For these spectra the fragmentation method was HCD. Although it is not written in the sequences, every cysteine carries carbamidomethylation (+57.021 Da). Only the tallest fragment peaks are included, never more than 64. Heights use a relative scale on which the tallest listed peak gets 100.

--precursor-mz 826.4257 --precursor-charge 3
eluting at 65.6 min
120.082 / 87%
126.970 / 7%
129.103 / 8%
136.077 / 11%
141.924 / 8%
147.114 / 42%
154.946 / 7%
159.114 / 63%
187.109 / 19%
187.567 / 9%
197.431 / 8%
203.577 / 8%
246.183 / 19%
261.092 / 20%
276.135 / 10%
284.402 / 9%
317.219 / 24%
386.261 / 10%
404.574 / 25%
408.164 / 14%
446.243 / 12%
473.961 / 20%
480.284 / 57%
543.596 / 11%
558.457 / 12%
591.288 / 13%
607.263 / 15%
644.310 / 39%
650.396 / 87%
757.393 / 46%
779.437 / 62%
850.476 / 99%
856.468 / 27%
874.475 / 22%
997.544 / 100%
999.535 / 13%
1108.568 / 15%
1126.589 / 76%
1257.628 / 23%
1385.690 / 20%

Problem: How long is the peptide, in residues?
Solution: The peptide is 24 residues long.

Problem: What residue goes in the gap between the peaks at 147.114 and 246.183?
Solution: The gap is 99.069, which matches valine (V), residue mass 99.068.

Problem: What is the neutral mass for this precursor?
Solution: The neutral mass is 2476.255 Da, from (m/z − 1.00728) × 3.

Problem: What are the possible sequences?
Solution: SVGEFAALVFAGAMEFAEGLYAVK (99%)

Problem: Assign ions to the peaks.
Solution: 120.082 Imm-F; 129.103 y1-H2O+; 136.077 Imm-Y; 147.114 y1+; 159.114 y3++; 187.109 b2+; 246.183 y2+; 261.092 int. ME; 276.135 int. FAG; 317.219 y3+; 408.164 int. MEF; 480.284 y4+; 591.288 b6+; 644.310 b7-H2O+; 650.396 y6+; 757.393 b8-H2O+; 779.437 y7+; 850.476 y8+; 856.468 b9-H2O+; 874.475 b9+; 997.544 y9+; 1108.568 y10-H2O+; 1126.589 y10+; 1257.628 y11+; 1385.690 y13+

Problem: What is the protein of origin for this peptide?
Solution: Malonyl-CoA-acyl carrier protein transacylase, mitochondrial (MCAT, Q8IVS2), residues 153 to 176.

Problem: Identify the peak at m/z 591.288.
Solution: At m/z 591.288: b6+, corresponding to the first 6 residues (SVGEFA), charge 1+.